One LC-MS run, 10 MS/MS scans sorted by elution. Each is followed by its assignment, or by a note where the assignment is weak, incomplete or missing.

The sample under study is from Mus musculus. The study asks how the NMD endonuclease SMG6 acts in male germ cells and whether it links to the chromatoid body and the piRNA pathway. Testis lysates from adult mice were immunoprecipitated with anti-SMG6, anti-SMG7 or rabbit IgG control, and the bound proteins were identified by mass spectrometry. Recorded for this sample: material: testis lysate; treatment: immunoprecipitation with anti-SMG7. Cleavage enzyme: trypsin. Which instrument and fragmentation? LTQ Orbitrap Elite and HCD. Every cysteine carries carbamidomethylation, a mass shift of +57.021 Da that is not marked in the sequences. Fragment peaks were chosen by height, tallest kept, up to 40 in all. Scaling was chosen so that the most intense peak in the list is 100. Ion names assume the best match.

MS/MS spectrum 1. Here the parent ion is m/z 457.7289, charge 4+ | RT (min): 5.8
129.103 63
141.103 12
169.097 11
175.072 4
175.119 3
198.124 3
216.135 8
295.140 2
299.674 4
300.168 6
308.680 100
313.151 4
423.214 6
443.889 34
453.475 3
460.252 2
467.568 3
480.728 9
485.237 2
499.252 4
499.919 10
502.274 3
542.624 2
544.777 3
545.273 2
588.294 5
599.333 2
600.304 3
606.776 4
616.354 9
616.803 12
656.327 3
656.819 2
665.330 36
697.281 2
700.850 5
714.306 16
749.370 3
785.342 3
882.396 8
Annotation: 175.12 y1 +R, 616.35 y5, 308.68 y5++, 423.21 y7++ +ND, 480.73 y8++ +D, 544.78 y9++ +K, 588.29 y10++ +S, 616.80 y11++ +G, 665.33 y12++ +P, 443.89 y12+++, 700.85 y13++ +A, 467.57 y13+++, 749.37 y14++ +P, 499.92 y14+++, 499.25 b5, 606.78 b12++, 502.27 y4-NH3, 599.33 y5-NH3, 299.67 y5-H2O++, 300.17 y5-NH3++, 656.33 y12-H2O++, 656.82 y12-NH3++, 313.15 b3-H2O, 175.07 a2, 453.48 parent-NH3++++, 141.10 int(PA-CO), 169.10 int(PA), 198.12 int(SK-H2O), 216.14 int(SK), 485.24 int(PGSKD)
Proposed sequence: DSKPAPGSKDNDPSRTR, confident

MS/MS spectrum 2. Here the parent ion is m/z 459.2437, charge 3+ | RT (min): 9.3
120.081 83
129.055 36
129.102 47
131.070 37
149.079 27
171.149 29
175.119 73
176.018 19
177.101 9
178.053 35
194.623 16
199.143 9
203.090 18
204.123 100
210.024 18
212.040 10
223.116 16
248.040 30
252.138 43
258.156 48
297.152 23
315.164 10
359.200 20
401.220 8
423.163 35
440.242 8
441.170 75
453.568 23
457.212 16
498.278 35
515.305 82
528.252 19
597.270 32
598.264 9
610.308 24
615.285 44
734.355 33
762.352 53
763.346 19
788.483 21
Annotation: 175.12 y1 +R, 515.31 y4 +PSR, 258.16 y4++, 610.31 y11++, 457.21 b4, 528.25 b5 +A, 615.29 b6 +S, 762.35 b7 +F, 498.28 y4-NH3, 597.27 b6-H2O, 734.36 a7, 453.57 parent-NH3+++, 120.08 imm(F)
Proposed sequence: RGNEASFVPSRR, confident
From protein: Myosin-11 (Myh11, O08638) | Species: Mus musculus

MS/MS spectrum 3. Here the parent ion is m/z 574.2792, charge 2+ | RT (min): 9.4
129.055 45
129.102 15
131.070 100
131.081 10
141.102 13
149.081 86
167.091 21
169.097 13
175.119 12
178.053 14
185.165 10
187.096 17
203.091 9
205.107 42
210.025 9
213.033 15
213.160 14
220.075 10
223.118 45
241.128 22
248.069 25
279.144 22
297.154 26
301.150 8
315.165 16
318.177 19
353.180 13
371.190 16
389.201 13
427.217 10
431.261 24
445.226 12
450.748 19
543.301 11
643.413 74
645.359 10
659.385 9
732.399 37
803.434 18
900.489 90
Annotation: 175.12 y1 +R, 732.40 y7, 803.43 y8 +A, 900.49 y9 +P, 450.75 y9++, 248.07 b2 +SC, 220.08 a2
Proposed sequence: SCPASASLQAR, confident
From protein: IQ domain-containing protein N (Iqcn, A0A1D5RMD1) | Species: Mus musculus

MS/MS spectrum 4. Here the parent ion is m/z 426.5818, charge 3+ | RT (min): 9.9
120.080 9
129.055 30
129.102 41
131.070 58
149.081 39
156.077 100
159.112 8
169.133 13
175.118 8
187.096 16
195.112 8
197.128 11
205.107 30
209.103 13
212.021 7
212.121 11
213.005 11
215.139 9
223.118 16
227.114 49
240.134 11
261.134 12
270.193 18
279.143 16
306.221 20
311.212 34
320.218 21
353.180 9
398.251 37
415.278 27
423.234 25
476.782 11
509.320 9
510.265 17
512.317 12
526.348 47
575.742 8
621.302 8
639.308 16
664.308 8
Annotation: 156.08 y1 +H, 227.11 y2 +A, 423.23 y4 +PV, 212.12 y4++, 510.27 y5 +S, 639.31 y6 +E, 270.19 b2 +RL, 398.25 b3 +Q, 526.35 b4 +K, 320.22 b5++ +L, 476.78 b8++ +ESP, 209.10 y2-H2O, 621.30 y6-H2O, 509.32 b4-NH3, 311.21 b5-H2O++, 169.13 int(PV-CO), 197.13 int(PV)
Proposed sequence: RLQKLESPVAH, confident
From protein: E3 ubiquitin-protein ligase synoviolin (Syvn1, Q9DBY1) | Species: Mus musculus

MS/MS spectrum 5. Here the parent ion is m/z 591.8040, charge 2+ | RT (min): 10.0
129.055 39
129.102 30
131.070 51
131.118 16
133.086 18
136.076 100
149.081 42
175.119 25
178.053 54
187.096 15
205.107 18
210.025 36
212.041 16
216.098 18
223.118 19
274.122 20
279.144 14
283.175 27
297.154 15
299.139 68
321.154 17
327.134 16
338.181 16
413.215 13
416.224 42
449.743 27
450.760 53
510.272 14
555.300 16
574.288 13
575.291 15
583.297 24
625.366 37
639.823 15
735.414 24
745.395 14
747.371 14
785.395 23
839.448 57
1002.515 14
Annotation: 175.12 y1 +R, 416.22 y4 +PSG, 510.27 y9++, 327.13 b2 +YY, 555.30 y5-NH3, 839.45 y8-NH3, 1002.52 y9-NH3, 299.14 a2, 583.30 parent-NH3++, 136.08 imm(Y)
Proposed sequence: YYGNIRPSGR, probable
From protein: Inositol 1,4,5-trisphosphate-gated calcium channel ITPR1 (Itpr1, P11881) | Species: Mus musculus

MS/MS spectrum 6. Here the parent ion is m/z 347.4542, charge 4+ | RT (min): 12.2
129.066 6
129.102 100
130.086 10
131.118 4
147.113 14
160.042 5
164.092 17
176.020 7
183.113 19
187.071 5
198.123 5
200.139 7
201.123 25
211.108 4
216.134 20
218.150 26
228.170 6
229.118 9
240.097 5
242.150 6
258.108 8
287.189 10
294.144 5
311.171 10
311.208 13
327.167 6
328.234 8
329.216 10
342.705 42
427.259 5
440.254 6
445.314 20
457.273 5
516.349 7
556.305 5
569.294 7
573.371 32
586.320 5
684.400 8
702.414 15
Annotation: 147.11 y1 +K, 218.15 y2 +A, 445.31 y4 +VK, 516.35 y5 +A, 573.37 y6 +G, 287.19 y6++, 702.41 y7 +E, 216.13 b2 +SK, 329.22 b3 +L, 457.27 b4 +Q, 586.32 b5 +E, 129.10 y1-H2O, 130.09 y1-NH3, 200.14 y2-H2O, 201.12 y2-NH3, 328.23 y3-H2O, 684.40 y7-H2O, 342.71 y7-H2O++, 198.12 b2-H2O, 311.21 b3-H2O, 440.25 b4-NH3, 569.29 b5-NH3, 129.07 int(GA), 187.07 int(EG), 211.11 int(EV-H2O), 228.17 int(VK), 229.12 int(EV), 240.10 int(QE-H2O), 242.15 int(LQ), 258.11 int(QE)
Proposed sequence: SKLQEVEGAVKAK, confident
From protein: Myosin-11 (Myh11, O08638) | Species: Mus musculus

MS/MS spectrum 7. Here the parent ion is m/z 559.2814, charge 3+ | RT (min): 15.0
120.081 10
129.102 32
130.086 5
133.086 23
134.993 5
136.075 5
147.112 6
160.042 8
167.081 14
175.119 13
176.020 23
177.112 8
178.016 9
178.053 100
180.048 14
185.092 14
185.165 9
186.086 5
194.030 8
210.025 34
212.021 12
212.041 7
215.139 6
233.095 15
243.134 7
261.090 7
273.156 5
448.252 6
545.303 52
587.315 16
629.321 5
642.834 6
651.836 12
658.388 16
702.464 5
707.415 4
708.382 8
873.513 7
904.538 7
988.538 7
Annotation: 175.12 y1 +R, 448.25 y4 +SSV, 545.30 y5 +P, 273.16 y5++, 658.39 y6 +L, 873.51 y8 +SK, 988.54 y9 +D, 587.32 y11++ +GQ, 651.84 y12++ +E, 708.38 y13++ +L, 261.09 b2 +EM, 642.83 y12-H2O++, 233.10 a2
Proposed sequence: EMLEGQDSKLPSSVR, confident
From protein: WD repeat-containing protein 37 (Wdr37, Q8CBE3) | Species: Mus musculus

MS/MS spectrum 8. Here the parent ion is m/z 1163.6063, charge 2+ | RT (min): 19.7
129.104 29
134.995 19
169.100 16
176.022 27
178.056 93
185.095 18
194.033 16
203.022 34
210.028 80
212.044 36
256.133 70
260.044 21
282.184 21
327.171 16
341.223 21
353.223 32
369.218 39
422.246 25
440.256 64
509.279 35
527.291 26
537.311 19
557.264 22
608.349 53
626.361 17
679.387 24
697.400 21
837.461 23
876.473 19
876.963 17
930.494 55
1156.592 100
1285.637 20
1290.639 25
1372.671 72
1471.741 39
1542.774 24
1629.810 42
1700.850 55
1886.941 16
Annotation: 930.49 y7, 1156.59 y9 +PE, 1285.64 y10 +E, 1372.67 y11 +S, 1471.74 y12 +V, 1542.77 y13 +A, 1629.81 y14 +S, 1700.85 y15 +A, 1886.94 y17 +SV, 185.10 b2 +SP, 256.13 b3 +A, 369.22 b4 +L, 440.26 b5 +A, 527.29 b6 +S, 626.36 b7 +V, 697.40 b8 +A, 129.10 y1-H2O, 422.25 b5-H2O, 509.28 b6-H2O, 608.35 b7-H2O, 679.39 b8-H2O, 837.46 b10-H2O, 341.22 a4, 169.10 int(PA), 282.18 int(PAL), 353.22 int(PALA)
Proposed sequence: SPALASVASAVSEPEPQCELRK, probable
From protein: Family with sequence similarity 8, member A1 (Fam8a1, Q3URQ4) | Species: Mus musculus

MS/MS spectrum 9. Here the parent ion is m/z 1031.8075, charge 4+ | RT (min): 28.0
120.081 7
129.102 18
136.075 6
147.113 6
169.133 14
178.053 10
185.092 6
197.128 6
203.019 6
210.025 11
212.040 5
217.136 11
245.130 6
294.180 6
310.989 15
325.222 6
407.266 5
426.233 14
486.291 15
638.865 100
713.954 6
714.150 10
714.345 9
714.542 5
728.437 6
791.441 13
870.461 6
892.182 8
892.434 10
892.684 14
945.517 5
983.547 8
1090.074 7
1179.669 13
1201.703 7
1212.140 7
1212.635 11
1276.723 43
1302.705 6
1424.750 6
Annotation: 147.11 y1 +K, 486.29 y4 +PLE, 870.46 y7 +QQQ, 983.55 y8 +I, 1179.67 y10 +PV, 1276.72 y11 +P, 638.87 y11++, 245.13 b2 +IM, 1212.14 b20++, 1424.75 b24++, 129.10 y1-H2O, 217.14 a2, 169.13 int(PV-CO), 185.09 int(PS), 197.13 int(PV), 294.18 int(PPV), 325.22 int(PVK), 407.27 int(PPVI), 426.23 int(PSLQ), 728.44 int(PIKLFE), 120.08 imm(F), 136.08 imm(Y), 1212.64 b20++ M+1
Proposed sequence: IMPVKQSYYLQTQDPIKLFEPSLQPPVIQQQPLEK, possible

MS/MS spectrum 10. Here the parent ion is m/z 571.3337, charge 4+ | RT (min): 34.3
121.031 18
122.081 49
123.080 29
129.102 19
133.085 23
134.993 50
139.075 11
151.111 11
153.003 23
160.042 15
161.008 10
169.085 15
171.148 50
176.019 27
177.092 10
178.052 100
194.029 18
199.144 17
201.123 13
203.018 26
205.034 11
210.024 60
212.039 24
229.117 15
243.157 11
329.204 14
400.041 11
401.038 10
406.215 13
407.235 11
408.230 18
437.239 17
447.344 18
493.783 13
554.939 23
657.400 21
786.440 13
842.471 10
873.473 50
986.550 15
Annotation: 657.40 y6, 329.20 y6++, 786.44 y7 +E, 873.47 y8 +S, 437.24 y8++, 986.55 y9 +I, 493.78 y9++, 199.14 b2 +VV, 842.47 b7, 171.15 a2
Proposed sequence: VVECIKIILDLISESPIKGR, probable
From protein: Heterogeneous nuclear ribonucleoprotein K (Hnrnpk, P61979) | Species: Mus musculus